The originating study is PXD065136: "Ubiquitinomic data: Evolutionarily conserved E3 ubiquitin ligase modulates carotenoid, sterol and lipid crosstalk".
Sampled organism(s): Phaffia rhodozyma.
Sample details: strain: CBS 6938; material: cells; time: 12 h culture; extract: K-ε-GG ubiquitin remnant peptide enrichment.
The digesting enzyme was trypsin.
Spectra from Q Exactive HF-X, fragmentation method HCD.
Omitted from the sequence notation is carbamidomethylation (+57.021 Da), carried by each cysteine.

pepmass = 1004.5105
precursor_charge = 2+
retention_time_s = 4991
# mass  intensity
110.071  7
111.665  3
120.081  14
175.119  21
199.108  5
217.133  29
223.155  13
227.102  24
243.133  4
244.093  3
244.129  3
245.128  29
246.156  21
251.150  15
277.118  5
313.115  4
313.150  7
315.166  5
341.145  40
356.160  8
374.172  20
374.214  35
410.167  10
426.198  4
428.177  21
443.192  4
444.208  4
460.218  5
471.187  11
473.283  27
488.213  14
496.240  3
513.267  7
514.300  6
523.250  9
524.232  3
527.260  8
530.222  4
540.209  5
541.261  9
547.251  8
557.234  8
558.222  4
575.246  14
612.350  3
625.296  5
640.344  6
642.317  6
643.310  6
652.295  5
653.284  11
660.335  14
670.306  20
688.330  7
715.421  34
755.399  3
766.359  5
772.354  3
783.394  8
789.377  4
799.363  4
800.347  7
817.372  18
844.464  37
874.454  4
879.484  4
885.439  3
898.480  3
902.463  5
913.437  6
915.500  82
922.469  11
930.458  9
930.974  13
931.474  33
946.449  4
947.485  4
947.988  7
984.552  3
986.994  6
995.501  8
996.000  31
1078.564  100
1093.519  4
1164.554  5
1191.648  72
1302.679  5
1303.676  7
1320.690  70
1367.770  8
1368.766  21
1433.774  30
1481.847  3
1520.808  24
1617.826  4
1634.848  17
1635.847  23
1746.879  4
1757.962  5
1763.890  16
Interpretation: FPENSLELYAEK[+114.0429]VQAR
Match confidence: confident, 99%
Chemical formula: C89H138N24O29
Monoisotopic mass: 2007.0062 Da
Mass error: +0.1 ppm
Matched intensity: 79%
Protein match: 40S ribosomal protein S3 (A0A0F7SFI7)
Protein positions: 83-98
Organism: Phaffia rhodozyma
Precursor neutral mass: 2007.006 Da
Peak identities: 175.12: y1; 246.16: y2; 374.21: y3; 473.28: y4; 715.42: y5; 844.46: y6; 915.50: y7; 1078.56: y8; 1191.65: y9; 1320.69: y10; 1433.77: y11; 1520.81: y12; 1634.85: y13; 1763.89: y14; 930.97: y15 2+; 245.13: b2; 374.17: b3; 488.21: b4; 575.25: b5; 688.33: b6; 817.37: b7; 930.46: b8; 1093.52: b9; 1164.55: b10; 898.48: y7-NH3; 1302.68: y10-H2O; 1617.83: y13-NH3; 1746.88: y14-NH3; 922.47: y15-NH3 2+; 356.16: b3-H2O; 471.19: b4-NH3; 557.23: b5-H2O; 558.22: b5-NH3; 799.36: b7-H2O; 800.35: b7-NH3; 913.44: b8-NH3; 217.13: a2; 460.22: a4; 547.25: a5; 660.34: a6; 789.38: a7; 902.46: a8; 995.50: p-H2O 2+; 996.00: p-NH3 2+; 199.11: int. PE-CO; 227.10: int. PE; 243.13: int. LE; 244.09: int. EN; 315.17: int. NSL; 341.15: int. PEN; 428.18: int. PENS; 444.21: int. ENSL; 541.26: int. PENSL; 670.31: int. PENSLE; 120.08: F immonium; 1303.68: y10-H2O isotope; 1635.85: y13 isotope